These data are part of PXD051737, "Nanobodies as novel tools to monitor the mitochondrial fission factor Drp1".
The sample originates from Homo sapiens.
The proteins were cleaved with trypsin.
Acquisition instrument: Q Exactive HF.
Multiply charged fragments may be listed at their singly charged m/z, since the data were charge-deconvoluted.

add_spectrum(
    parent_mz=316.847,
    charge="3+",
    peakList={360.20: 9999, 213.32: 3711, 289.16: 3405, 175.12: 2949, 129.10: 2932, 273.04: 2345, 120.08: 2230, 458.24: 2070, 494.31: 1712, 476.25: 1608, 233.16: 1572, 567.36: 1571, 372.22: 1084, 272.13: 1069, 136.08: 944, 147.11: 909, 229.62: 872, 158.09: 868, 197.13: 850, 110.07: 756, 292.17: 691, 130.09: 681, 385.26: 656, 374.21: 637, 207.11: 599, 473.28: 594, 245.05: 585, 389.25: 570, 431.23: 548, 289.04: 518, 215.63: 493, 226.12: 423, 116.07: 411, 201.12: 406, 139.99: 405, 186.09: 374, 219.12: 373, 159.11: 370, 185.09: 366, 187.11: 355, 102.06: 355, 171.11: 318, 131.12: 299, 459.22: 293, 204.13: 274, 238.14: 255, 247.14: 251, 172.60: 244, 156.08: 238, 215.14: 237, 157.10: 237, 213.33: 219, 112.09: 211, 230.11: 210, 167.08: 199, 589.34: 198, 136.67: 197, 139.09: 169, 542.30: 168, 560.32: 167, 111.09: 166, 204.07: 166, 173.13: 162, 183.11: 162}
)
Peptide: KYPSLANR [99%]
PTMs: none; Chemical formula: C42H69N13O12; Matched intensity: 48%; Backbone bonds with an ion: 6 of 7; From protein: Dynamin-1-like protein (DNM1L, O00429); Location: 272-279; Protein's organism: Homo sapiens; Observed mass: 947.519 Da; Stretches of unproven order: K1-Y2
Assigned peaks: y3 at 360.20, y2 at 289.16, y1 at 175.12, b4-H2O at 458.24, b4 at 476.25, y2-NH3 at 272.13, Imm-Y at 136.08, b4-H2O 2+ at 229.62, y1-NH3 at 158.09, b2 at 292.17, y4 at 473.28, internal SL at 201.12, internal AN at 186.09, internal PS at 185.09, b4-NH3 at 459.22, internal PS-CO at 157.10, Imm-R-NH3 at 112.09, b4-NH3 2+ at 230.11, internal PS-H2O at 167.08, b5 at 589.34, y5-H2O at 542.30, y5 at 560.32, internal SL-CO at 173.13, internal SL-H2O at 183.11